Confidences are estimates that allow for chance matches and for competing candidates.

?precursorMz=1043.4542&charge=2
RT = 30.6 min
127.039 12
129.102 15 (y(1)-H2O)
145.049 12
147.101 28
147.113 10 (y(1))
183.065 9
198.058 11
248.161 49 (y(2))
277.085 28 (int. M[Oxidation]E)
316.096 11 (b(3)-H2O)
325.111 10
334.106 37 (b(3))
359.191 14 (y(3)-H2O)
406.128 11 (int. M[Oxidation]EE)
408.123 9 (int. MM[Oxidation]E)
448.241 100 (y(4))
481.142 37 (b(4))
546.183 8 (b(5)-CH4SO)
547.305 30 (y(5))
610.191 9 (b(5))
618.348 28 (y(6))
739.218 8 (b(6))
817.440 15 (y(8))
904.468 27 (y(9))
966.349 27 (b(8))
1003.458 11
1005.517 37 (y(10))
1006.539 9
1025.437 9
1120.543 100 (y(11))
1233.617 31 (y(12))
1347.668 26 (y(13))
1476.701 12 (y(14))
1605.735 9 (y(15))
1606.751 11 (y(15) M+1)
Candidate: SDMM[Oxidation]EENIDTSAQAVAETK
Confidence: 98%
PTMs: oxidation on M4
Molecular formula: C82H136N22O37S2
Share of listed intensity explained: 86%
Backbone bonds with an ion: 14 of 18
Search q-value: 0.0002
Source protein: High mobility group nucleosome-binding domain-containing protein 5 (HMGN5, P82970)
Protein positions: 49-67
Species: Homo sapiens
Measured neutral mass: 2084.894 Da

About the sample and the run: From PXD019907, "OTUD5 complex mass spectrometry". Sample species: Homo sapiens. Affinity purification of Flag-tagged OTUD5 from nuclear extracts of a stable Hep3B cell line to identify interacting proteins, in particular E3 ubiquitin ligases. Experimental condition: strain: Hep3B; material: nuclear extract; genotype: stable Flag-OTUD5 overexpression; treatment: bait: Flag-OTUD5; medium: DMEM with 10% FBS; extract: anti-Flag M2 immunoprecipitation. Proteins were cut into peptides with trypsin. Acquisition: HCD on Q Exactive HF.